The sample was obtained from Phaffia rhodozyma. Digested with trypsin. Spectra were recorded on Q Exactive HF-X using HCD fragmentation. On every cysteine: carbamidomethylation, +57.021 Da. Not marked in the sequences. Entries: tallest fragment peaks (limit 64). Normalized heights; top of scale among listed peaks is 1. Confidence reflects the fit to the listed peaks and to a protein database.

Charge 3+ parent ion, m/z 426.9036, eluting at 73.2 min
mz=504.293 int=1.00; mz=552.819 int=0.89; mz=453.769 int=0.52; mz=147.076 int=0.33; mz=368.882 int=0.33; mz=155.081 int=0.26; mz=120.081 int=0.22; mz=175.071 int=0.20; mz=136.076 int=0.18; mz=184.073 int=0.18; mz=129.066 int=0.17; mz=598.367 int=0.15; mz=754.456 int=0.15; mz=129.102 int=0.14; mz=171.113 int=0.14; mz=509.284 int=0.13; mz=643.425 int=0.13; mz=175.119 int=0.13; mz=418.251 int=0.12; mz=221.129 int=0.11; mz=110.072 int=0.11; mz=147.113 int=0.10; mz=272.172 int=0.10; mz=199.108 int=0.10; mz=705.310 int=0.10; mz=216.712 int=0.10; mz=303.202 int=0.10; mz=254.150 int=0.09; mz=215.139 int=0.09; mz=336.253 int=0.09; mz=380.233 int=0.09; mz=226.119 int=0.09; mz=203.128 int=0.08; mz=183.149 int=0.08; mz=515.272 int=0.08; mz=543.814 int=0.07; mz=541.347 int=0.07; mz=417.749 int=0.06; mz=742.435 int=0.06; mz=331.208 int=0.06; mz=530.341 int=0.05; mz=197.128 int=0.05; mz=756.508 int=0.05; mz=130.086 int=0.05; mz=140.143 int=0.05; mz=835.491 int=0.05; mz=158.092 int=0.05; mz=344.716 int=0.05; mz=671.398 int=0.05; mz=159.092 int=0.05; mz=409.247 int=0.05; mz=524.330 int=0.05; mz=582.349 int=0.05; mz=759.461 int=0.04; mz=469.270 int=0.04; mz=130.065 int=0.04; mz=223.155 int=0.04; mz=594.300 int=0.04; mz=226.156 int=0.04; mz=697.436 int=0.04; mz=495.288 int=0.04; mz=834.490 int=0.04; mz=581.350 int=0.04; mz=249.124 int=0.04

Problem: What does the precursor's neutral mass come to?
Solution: Taking the proton mass 1.00728 off the m/z and then multiplying by 3 gives 1277.689 Da.

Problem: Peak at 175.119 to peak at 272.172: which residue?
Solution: Gap 97.053: proline (P), residue mass 97.053.

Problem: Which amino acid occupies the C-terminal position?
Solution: Arginine, R.

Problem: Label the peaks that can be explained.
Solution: {"504.293": "y8 2+", "552.819": "y9 2+", "453.769": "y7 2+", "147.076": "a2", "368.882": "y9 3+", "120.081": "imm(F)", "175.071": "b2", "171.113": "PT-CO internal", "175.119": "y1", "221.129": "TF-CO internal", "272.172": "y2", "199.108": "PT internal", "380.233": "y6 2+", "543.814": "y9-H2O 2+", "742.435": "y6-NH3", "158.092": "y1-NH3", "344.716": "y5 2+", "671.398": "y5-NH3", "524.330": "y4-NH3", "759.461": "y6", "495.288": "y8-H2O 2+", "249.124": "TF internal"}

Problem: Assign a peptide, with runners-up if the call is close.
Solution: {"SSPTFAFLRPR": "99%"}